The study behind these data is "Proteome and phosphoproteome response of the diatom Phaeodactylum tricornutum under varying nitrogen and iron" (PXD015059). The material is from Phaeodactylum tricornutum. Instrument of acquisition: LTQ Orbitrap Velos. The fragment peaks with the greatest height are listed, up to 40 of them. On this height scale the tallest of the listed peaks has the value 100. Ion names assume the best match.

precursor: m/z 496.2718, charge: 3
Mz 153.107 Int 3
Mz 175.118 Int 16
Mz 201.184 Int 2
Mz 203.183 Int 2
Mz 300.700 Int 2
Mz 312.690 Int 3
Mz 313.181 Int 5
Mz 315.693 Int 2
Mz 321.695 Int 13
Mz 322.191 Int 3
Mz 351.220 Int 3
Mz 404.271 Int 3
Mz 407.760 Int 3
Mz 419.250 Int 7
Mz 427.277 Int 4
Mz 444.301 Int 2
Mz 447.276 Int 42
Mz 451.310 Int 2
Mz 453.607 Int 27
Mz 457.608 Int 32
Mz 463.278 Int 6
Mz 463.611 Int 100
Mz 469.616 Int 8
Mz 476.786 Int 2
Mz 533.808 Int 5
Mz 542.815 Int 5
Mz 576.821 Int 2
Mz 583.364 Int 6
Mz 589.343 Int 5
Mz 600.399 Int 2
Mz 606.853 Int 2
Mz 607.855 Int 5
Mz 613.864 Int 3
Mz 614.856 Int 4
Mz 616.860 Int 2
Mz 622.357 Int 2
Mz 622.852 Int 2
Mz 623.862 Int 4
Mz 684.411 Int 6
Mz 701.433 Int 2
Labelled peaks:
463.611: prec-H3PO4+++
175.118: y1
419.250: b1
583.364: y5-NH3
684.411: y6-NH3
607.855: b9-H3PO4++
427.277: y3-NH3
351.220: y6++
407.760: y7++
701.433: y6
300.700: y5++
444.301: y3
600.399: y5
Peptide call: (+304.21)-NS(+79.97)SLTGVLRR
Estimated probability: 60%
Not ruled out: (+304.21)-NSS(+79.97)LTGVLRR [40%]